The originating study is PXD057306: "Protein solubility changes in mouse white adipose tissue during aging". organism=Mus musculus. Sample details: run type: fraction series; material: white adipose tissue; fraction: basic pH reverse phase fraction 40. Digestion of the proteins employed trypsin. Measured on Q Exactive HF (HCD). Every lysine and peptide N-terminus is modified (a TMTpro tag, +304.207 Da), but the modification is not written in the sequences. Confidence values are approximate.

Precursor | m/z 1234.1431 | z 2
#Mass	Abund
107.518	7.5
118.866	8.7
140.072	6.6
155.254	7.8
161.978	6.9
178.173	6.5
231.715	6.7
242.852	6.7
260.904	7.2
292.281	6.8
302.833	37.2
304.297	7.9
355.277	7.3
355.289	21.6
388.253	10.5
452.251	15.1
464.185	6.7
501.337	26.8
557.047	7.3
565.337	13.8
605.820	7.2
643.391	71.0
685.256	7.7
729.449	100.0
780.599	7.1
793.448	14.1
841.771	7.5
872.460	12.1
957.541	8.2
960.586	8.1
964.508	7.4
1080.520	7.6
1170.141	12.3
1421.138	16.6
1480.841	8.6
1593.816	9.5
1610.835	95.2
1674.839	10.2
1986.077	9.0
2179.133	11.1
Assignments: y6 (643.39), y8 (872.46), y16 (1674.84), b1 (452.25), b2 (565.34), b4 (793.45), y16-CH4SO (1610.84), b2-CH4SO (501.34), b4-CH4SO (729.45)
Call: M[Oxidation]LLDPM[Oxidation]GGIVMTNDGNAILR
How sure: 60%
Other candidates: M[Oxidation]LLDPMGGIVM[Oxidation]TNDGNAILR 30%
Protein match: T-complex protein 1 subunit gamma (Cct3, P80318)
Position in protein: 49-68
Neutral mass: 2466.272 Da